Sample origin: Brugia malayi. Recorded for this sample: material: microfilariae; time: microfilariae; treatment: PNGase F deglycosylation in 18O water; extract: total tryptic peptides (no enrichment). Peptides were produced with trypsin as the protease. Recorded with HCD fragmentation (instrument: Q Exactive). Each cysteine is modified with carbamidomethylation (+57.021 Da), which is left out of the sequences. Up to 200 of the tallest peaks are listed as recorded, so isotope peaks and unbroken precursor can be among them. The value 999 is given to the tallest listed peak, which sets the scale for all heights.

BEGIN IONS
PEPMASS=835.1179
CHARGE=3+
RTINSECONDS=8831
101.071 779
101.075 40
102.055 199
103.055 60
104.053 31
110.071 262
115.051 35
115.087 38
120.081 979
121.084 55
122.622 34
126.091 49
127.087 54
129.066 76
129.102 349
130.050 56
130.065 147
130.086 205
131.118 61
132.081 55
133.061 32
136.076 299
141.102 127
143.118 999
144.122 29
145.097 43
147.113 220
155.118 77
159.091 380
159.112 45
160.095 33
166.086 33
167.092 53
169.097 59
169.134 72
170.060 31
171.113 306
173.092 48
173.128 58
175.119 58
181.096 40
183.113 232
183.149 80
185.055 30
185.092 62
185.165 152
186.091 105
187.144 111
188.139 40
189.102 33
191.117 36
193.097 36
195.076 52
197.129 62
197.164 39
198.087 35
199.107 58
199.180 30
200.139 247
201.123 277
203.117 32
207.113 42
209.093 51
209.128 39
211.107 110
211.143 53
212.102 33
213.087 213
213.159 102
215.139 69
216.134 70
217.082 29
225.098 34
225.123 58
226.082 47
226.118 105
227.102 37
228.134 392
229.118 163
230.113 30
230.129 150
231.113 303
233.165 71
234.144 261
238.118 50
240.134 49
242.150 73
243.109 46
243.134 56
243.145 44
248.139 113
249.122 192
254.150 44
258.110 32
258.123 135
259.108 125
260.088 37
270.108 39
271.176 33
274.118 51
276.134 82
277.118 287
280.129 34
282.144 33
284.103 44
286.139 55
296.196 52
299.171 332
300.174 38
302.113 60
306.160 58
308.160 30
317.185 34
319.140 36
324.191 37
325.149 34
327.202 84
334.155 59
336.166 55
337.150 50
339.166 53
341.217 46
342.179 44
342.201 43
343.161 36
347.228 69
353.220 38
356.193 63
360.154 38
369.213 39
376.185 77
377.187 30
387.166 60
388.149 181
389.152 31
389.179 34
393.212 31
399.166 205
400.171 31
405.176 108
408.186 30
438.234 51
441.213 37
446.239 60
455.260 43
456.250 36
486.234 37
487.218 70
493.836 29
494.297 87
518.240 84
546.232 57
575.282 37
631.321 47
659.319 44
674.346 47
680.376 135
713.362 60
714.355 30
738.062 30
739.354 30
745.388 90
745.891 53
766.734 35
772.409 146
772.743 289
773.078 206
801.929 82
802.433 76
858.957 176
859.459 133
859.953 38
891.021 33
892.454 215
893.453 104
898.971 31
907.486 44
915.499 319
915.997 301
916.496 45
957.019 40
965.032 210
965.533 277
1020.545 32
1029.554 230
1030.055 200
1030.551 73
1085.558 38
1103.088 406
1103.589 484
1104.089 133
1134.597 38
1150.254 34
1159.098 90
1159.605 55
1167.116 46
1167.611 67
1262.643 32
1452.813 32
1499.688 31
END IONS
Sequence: GIQFEVLNINLQNKPDWFLSK (0.99)
Monoisotopic mass: 2502.3271 Da | Intensity explained: 51% | Cleavages seen: 17 of 20 | From protein: Glutathione S-transferase omega (Bm17385, A0A0H5SC56) | Position in protein: 66-86 | Measured neutral mass: 2502.332 Da
Marked peaks: 101.071: imm Q, 102.055: imm E, 120.081: imm F, 121.084: imm F isotope, 129.102: y1-H2O, 130.086: y1-NH3, 143.118: a2, 144.122: a2 isotope, 147.113: y1, 159.091: imm W, 160.095: imm W isotope, 171.113: b2, 216.134: y2-H2O, 234.144: y2, 271.176: a3, 282.144: b3-NH3, 299.171: b3, 300.174: b3 isotope, 324.191: internal EVL-H2O, 327.202: internal VLN, 341.217: internal LNI, 342.179: internal NIN, 342.201: internal EVL, 347.228: y3, 356.193: internal NLQ, 376.185: internal FEV, 377.187: internal FEV isotope, 387.166: internal QFE-H2O, 399.166: internal PDW, 400.171: internal PDW isotope, 405.176: internal QFE, 446.239: b4, 455.260: internal LNIN, 494.297: y4, 546.232: internal PDWF, 575.282: b5, 659.319: internal PDWFL, 674.346: b6, 680.376: y5, 745.388: y12^2, 745.891: y12^2 isotope, 801.929: y13^2, 802.433: y13^2 isotope, 858.957: y14^2, 859.459: y14^2 isotope, 859.953: y14^2 2nd isotope, 892.454: y7, 893.453: y7 isotope, 915.499: y15^2, 915.997: y15^2 isotope, 916.496: y15^2 2nd isotope, 965.032: y16^2, 965.533: y16^2 isotope, 1020.545: y8, 1029.554: y17^2, 1030.055: y17^2 isotope, 1030.551: y17^2 2nd isotope, 1103.088: y18^2, 1103.589: y18^2 isotope, 1104.089: y18^2 2nd isotope, 1134.597: y9, 1167.116: y19^2, 1167.611: y19^2 isotope, 1262.643: y10